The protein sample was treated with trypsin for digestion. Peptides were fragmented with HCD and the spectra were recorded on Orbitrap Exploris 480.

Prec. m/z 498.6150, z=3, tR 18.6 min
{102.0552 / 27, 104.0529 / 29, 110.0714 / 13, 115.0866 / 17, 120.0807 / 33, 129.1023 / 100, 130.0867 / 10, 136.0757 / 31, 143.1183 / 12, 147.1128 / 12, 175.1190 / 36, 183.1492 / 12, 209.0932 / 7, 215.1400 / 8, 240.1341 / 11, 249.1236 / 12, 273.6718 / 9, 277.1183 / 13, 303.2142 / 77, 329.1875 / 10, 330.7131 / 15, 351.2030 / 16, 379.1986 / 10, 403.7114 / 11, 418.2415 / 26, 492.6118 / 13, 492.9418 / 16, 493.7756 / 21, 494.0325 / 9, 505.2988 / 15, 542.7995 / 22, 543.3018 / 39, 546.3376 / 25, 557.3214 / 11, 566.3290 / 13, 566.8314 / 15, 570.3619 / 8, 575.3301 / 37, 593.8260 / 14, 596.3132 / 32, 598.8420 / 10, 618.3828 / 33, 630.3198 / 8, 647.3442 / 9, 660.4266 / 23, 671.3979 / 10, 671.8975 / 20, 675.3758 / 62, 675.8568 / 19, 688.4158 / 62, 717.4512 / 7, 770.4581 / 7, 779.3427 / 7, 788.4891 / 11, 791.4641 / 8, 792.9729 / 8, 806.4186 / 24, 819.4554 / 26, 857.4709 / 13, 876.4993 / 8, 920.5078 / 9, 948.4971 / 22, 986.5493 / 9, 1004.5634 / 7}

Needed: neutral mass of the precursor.
The m/z less the proton mass (1.00728), all multiplied by 3, is 1492.823 Da.

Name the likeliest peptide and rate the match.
{"AFRISIMEKDKR": "high, 99%"}

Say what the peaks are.
303.2142 y2, 688.4158 b6, 675.3758 y5, 575.3301 b5, 175.1190 y1, 120.0807 immonium F, 596.3132 b10²⁺, 104.0529 immonium M, 102.0552 immonium E, 819.4554 b7, 418.2415 y3, 546.3376 y4, 806.4186 y6, 948.4971 b8, 492.9418 p-NH3³⁺, 492.6118 p-H2O³⁺, 557.3214 b5-H2O, 403.7114 y6²⁺, 329.1875 y5-H2O²⁺, 273.6718 y4²⁺, 920.5078 a8, 791.4641 a7

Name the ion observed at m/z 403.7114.
m/z 403.7114 corresponds to y6²⁺, i.e. the last 6 residues (MEKDKR), charge 2+.

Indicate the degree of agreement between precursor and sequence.
That is an error of +3.2 ppm, since the calculated m/z is 498.6134.